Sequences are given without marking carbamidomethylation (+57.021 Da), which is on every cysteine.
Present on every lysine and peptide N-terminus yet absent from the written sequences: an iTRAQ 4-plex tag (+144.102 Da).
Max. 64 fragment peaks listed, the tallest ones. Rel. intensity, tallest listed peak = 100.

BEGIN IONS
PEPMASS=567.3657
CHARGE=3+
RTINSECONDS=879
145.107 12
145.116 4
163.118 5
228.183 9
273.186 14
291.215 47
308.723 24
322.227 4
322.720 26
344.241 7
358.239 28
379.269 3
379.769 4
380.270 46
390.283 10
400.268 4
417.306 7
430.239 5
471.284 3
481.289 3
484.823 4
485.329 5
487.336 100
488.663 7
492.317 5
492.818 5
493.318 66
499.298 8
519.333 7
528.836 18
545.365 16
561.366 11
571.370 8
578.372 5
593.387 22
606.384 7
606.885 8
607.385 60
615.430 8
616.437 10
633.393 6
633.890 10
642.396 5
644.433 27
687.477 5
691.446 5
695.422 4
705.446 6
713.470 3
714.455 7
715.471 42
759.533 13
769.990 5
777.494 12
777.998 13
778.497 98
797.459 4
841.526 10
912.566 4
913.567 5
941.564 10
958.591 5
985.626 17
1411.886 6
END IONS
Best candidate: KQVAPEKPVK (confidence 99%)
PTMs: only the fixed ones
Calculated monoisotopic mass: 1699.0843 Da
Cleavages seen: 8 of 9
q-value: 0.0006
Neutral mass: 1699.075 Da
Peak annotations: y3 487.336; y6++ 493.318; b7++ 607.385; y1 291.215; y4++ 380.270; b4 715.471; b4++ 358.239; b3 644.433; b3++ 322.720; y7++ 528.836; y6 985.626; b2 545.365; b2++ 273.186; y4 759.533; whole tag 145.107; p-H2O+++ 561.366; y2 390.283; b6 941.564; y9-NH3++ 633.890; a3 616.437; internal PEK 499.298; b1 417.306; b9++ 705.446; y9-H2O++ 633.393; y9++ 642.396; y8++ 578.372; a4 687.477; a6 913.567; internal PEKPV 695.422; b6++ 471.284; internal PEK-H2O 481.289

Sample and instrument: Source species: Homo sapiens. The sample: strain: HCT116; material: cells; health: colorectal cancer; itraq mix: metastatic clone (116, 117) vs non-metastatic parent clone (114, 115). Proteolysis: trypsin. Data were collected on LTQ Orbitrap Velos.